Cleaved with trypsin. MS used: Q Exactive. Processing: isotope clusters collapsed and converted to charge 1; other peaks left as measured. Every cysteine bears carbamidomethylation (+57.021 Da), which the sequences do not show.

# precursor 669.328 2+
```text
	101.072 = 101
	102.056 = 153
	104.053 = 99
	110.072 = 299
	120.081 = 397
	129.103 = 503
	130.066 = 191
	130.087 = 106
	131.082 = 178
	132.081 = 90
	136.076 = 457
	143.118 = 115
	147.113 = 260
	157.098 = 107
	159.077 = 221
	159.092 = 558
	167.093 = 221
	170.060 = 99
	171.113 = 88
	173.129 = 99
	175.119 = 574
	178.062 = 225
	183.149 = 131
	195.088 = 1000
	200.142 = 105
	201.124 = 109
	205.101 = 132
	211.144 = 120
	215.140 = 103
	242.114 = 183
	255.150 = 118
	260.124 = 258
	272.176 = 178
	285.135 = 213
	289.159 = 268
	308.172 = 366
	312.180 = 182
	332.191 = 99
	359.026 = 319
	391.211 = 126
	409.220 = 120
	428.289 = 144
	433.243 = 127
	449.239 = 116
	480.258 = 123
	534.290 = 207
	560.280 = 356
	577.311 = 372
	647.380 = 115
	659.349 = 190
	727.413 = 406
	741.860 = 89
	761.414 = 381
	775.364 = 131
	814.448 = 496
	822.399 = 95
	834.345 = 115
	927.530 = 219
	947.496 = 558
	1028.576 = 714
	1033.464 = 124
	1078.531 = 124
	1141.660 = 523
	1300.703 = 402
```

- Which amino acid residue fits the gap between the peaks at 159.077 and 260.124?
  Difference 101.047, in line with threonine (T) (residue mass 101.048).

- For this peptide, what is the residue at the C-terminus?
  It is lysine (K).

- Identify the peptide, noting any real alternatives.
  SATMWNLTTGQK
Confidence: 0.99
Other possibilities: none close

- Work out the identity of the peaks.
  - imm W, 159.092
- y8, 947.496
- y1-H2O, 129.103
- y7, 761.414
- y1, 147.113
- b3, 260.124
- b2, 159.077
- y5, 534.290
- b3-H2O, 242.114
- a2, 131.082
- y4, 433.243
- y9, 1078.531
- y6, 647.380
- y1-NH3, 130.087
- imm Q, 101.072
- imm M, 104.053
- y3, 332.191

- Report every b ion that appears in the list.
  b2 and b3.